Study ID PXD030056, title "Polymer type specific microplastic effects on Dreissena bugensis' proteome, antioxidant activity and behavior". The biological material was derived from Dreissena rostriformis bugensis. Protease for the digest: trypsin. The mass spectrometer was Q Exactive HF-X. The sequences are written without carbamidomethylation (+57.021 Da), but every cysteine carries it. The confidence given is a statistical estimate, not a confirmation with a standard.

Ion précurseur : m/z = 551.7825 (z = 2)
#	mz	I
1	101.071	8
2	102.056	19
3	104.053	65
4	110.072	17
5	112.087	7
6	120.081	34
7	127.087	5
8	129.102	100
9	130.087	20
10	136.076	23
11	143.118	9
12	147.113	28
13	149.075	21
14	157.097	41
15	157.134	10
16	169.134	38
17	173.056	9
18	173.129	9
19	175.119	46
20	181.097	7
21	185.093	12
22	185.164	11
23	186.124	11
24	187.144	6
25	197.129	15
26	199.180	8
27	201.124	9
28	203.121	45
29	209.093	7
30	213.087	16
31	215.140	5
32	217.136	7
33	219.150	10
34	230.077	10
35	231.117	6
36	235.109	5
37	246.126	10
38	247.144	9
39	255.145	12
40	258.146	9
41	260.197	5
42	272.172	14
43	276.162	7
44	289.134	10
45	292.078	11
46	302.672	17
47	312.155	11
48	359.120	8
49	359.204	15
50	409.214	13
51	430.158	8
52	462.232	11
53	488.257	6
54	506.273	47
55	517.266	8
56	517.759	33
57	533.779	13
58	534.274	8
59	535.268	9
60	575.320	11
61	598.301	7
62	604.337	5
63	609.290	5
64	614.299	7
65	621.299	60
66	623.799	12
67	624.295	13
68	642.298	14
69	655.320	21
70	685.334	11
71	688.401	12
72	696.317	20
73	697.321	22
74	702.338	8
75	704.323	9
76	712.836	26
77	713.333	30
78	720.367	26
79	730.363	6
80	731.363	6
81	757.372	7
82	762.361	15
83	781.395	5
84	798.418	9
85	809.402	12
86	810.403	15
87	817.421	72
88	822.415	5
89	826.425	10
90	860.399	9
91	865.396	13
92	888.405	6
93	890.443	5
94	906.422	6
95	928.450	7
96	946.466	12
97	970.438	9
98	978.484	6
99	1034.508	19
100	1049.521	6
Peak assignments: 102.056 [E immonium], 112.087 [R-NH3 immonium], 120.081 [F immonium], 129.102 [a2], 157.097 [b2], 175.119 [y1], 255.145 [y2-NH3], 258.146 [a3], 272.172 [y2], 312.155 [internal PVD], 359.204 [y3], 409.214 [y7++], 488.257 [y4-H2O], 506.273 [y4], 621.299 [y5], 720.367 [y6], 817.421 [y7], 928.450 [b9], 946.466 [y8]
ID: GVEPVDFSPR, probability 99%
PTMs: none
Elemental formula: C49H75N13O16
Monoisotopic mass: 1101.5455 Da
Error: +4.5 ppm
Matched intensity: 35%
Precursor neutral mass: 1101.550 Da
Order taken from the database: G1-V2